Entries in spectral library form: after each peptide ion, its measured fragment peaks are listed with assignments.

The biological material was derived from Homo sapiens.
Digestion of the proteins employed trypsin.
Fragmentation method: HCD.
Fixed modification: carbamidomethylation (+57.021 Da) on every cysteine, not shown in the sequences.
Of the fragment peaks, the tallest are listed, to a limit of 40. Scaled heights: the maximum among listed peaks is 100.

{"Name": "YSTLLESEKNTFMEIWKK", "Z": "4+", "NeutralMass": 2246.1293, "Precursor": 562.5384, "productMz": [104.053,119.049,120.080,129.102,136.075,147.112,159.091,178.085,187.143,199.179,201.122,215.138,223.107,229.117,251.101,257.123,275.206,284.159,315.181,325.185,353.181,434.285,461.285,531.350,554.855,574.368,644.430,703.408,757.514,770.889,771.394,797.449,826.911,834.449,835.423,835.913,867.562,891.953,892.455,896.512], "abundance": [7,9,34,22,100,8,7,9,25,8,20,15,23,11,9,7,8,9,7,9,7,10,10,7,40,9,17,12,19,9,11,7,8,13,17,16,14,18,23,12], "annotation": ["imm M","","imm F","y1-H2O","imm Y","y1","imm W","","int. TL-CO","","","int. TL","a2","","b2","","y2","","int. WK","","","","y3","","","y4","","y5","","y12^2+","y12^2+ isotope","","","y6","","","","y14^2+","y14^2+ isotope",""]}
Certainty: 0.99

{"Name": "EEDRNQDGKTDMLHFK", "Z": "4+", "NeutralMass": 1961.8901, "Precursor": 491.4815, "productMz": [110.072,120.082,129.103,147.114,171.150,186.124,195.078,199.145,204.136,213.087,241.082,285.136,294.183,359.524,431.240,446.224,482.720,482.972,483.223,486.980,487.230,512.211,538.783,544.327,551.322,563.262,568.947,597.296,606.271,626.257,629.269,635.772,643.283,675.371,782.322,790.391,852.318,869.341,891.444,1768.424], "abundance": [64,70,100,20,44,42,15,15,16,41,37,49,80,22,99,44,15,16,38,53,24,52,17,16,16,15,15,14,17,58,16,64,41,21,22,18,16,18,39,16], "annotation": ["imm H","imm F","y1-H2O","y1","","int. GK","","","","","b2-H2O","int. HF","y2","y9^3+","y3","y7^2+","","","","parent-H2O^4+","parent-NH3^4+","b4-H2O","y9^2+","y4","","","y14^3+","","b15^3+","b5-H2O","","b11-H2O^2+","","y5","","y6","","b7-H2O","y7",""]}
Certainty: 0.99

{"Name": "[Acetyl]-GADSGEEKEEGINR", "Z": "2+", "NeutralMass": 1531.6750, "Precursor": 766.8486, "productMz": [129.103,171.077,175.119,187.072,240.135,258.108,272.136,274.104,286.104,289.163,355.126,373.137,403.146,412.147,423.228,430.158,459.268,478.743,479.789,487.751,552.272,559.201,580.781,588.312,615.293,624.299,681.812,685.392,717.350,717.832,757.844,845.450,945.383,956.489,974.494,1074.419,1103.535,1160.559,1247.584,1362.616], "abundance": [6,22,15,12,8,6,8,12,35,17,9,16,6,23,7,9,42,6,9,7,7,12,15,38,8,100,25,6,71,6,43,46,14,6,47,11,12,32,21,7], "annotation": ["","b2","y1","int. AD","","a3","y2-NH3","int. ADS","b3","y2","b4-H2O","b4","int. SGEE","b5-H2O","y7^2+","b5","y4","y8-H2O^2+","","y8^2+","y9^2+","b6","y10^2+","y5","y11-H2O^2+","y11^2+","y12^2+","","y6","","parent-H2O^2+","y7","b9","y8-H2O","y8","b10","y9","y10","y11","y12"]}
Certainty: 0.99